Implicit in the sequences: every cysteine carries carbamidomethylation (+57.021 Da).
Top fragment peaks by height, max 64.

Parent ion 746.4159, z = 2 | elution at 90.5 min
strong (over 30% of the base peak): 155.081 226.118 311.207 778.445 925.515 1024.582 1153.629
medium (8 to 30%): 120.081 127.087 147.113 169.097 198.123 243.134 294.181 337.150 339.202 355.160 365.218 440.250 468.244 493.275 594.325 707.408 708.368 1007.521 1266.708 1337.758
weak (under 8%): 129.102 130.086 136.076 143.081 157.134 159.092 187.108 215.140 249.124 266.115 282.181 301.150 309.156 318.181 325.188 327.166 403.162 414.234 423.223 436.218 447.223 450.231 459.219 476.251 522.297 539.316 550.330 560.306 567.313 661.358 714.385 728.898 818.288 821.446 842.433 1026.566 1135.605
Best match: GPAIEVFALTQAFK (very high)
Mods: none; Calculated monoisotopic mass: 1490.8133 Da; Precursor error: +2.6 ppm; Explained intensity: 81%; Bond coverage: 12 of 13; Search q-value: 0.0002; Protein: Aspartate aminotransferase, cytoplasmic (Got1, Q8IHB4); Taxon: Drosophila melanogaster; Order not shown by the fragments: G1-P2
Identified fragments:
120.081 → immonium F
127.087 → a2+
129.102 → y1-H2O+
130.086 → y1-NH3+
147.113 → y1+
155.081 → b2+
169.097 → int(PA)
198.123 → a3+
215.140 → int(LT)
226.118 → b3+
243.134 → int(IE)
282.181 → int(PAI)
294.181 → y2+
301.150 → int(TQA)
311.207 → a4+
318.181 → int(VFA)
339.202 → b4+
365.218 → y3+
414.234 → int(ALTQ)
440.250 → a5+
447.223 → int(EVFA)
450.231 → b5-H2O+
468.244 → b5+
476.251 → y4-NH3+
493.275 → y4+
539.316 → a6+
567.313 → b6+
594.325 → y5+
707.408 → y6+
714.385 → b7+
778.445 → y7+
925.515 → y8+
1024.582 → y9+
1135.605 → y10-H2O+
1153.629 → y10+
1266.708 → y11+

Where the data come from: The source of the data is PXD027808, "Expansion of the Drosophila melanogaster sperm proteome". Organism: Drosophila melanogaster. Recorded for this sample: strain: w1118; material: sperm from seminal vesicles; time: 7 days old; medium: cornmeal medium. Proteins were cut into peptides with trypsin. The instrument was Q Exactive.